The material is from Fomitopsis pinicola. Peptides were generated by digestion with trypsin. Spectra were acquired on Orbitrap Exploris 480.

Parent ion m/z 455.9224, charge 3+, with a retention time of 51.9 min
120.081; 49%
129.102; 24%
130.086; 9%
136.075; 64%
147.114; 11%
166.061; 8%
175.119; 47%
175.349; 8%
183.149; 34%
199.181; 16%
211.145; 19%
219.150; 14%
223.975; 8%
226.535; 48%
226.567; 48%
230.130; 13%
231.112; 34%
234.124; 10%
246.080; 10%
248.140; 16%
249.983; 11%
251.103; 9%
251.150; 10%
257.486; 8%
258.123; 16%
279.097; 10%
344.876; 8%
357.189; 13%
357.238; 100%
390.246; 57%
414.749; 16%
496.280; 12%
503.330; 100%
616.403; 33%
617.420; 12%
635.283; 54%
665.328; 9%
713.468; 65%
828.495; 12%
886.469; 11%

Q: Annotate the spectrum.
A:
immonium F: 120.081
immonium Y: 136.075
y1: 175.119
int PL-CO: 183.149
int PL: 211.145
a2: 248.140
int YD-CO: 251.103
b2-H2O: 258.123
int YD: 279.097
b3-H2O: 357.189
y6++: 357.238
y3: 390.246
y7++: 414.749
y8++: 496.280
y4: 503.330
b5-H2O: 635.283
y6: 713.468
y7: 828.495

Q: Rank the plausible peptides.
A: QFVYDPLISKR - 99%

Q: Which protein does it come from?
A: T-complex protein 1 subunit epsilon (DAEQUDRAFT_505123, A0A165T836, Daedalea quercina), residues 505 to 515 (shared; other genes: 1).

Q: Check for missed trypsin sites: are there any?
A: The peptide has 1, after K10.

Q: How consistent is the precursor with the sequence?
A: The expected m/z is 455.9224, making the error +0.1 ppm.